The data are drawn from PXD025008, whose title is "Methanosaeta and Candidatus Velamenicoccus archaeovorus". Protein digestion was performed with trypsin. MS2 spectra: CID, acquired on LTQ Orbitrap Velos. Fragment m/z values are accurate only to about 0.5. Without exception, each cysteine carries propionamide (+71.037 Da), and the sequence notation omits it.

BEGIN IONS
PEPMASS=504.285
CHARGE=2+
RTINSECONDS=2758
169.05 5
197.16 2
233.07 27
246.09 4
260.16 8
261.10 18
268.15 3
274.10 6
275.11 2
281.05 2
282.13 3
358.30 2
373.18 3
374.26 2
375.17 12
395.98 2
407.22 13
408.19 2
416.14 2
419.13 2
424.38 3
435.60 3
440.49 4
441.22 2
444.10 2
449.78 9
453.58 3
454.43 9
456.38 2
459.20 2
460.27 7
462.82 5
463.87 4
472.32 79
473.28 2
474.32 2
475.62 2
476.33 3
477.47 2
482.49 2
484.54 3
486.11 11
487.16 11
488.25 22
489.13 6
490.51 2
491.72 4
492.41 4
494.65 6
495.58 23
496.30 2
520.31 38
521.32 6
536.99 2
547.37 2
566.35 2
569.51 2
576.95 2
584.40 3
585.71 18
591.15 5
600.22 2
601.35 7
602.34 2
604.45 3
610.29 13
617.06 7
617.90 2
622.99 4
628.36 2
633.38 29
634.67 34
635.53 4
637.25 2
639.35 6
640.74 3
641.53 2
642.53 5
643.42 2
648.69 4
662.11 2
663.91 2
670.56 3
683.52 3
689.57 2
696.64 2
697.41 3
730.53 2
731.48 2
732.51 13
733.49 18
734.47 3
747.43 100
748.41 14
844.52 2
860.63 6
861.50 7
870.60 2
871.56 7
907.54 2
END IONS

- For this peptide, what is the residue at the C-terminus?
  Lysine (K).

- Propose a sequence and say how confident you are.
  #1 M[Oxidation]INILM[Oxidation]IK (confidence 0.99)

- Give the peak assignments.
  a2 = 233.07, y2 = 260.16, b2 = 261.10, b3 = 375.17, y3 = 407.22, y3 isotope = 408.19, a4 = 460.27, b4 = 488.25, b4 isotope = 489.13, prec-H2O++ = 495.58, y4 = 520.31, y4 isotope = 521.32, b5-NH3 = 584.40, b5 = 601.35, b5 isotope = 602.34, y5 = 633.38, y6 = 747.43, b6 = 748.41, b7 = 861.50

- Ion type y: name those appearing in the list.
  y2, y3, y4, y5 and y6.

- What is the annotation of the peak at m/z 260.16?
  m/z 260.16 corresponds to y2, i.e. the last 2 residues (IK), charge 1+.

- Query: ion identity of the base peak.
  Identity of m/z 747.43: y6 - the last 6 residues (NILMIK), charge 1+.

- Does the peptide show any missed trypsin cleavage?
  None were missed.